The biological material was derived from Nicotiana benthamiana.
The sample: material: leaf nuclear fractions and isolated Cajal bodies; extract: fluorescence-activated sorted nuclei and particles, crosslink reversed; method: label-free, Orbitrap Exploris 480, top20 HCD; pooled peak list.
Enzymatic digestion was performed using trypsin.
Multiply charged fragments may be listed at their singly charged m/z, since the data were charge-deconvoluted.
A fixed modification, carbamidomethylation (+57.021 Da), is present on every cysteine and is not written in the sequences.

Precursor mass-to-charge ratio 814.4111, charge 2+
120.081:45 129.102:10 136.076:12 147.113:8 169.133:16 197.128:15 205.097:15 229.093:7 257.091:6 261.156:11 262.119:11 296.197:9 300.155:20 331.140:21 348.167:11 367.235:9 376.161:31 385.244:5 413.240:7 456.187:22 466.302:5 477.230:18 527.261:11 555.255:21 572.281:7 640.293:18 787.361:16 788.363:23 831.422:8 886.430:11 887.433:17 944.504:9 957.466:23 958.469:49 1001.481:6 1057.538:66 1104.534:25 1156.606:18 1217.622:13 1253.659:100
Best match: FGGNPVVAVFYSENK, probability 99%
Theoretical neutral mass: 1626.8042 Da
Precursor mass error: +2.1 ppm
Share of listed intensity explained: 42%
Cleavages seen: 11 of 14
Peak annotations:
ion	m/z
F immonium	120.08
y1-H2O	129.10
Y immonium	136.08
y1	147.11
b2	205.10
int(GGN)	229.09
y2	261.16
b3	262.12
int(PVV)	296.20
a4	348.17
int(PVVA)	367.24
b4	376.16
b5-NH3	456.19
int(PVVAV)	466.30
y4	477.23
b6-NH3	555.26
b6	572.28
y5	640.29
y6	787.36
y7	886.43
y8	957.47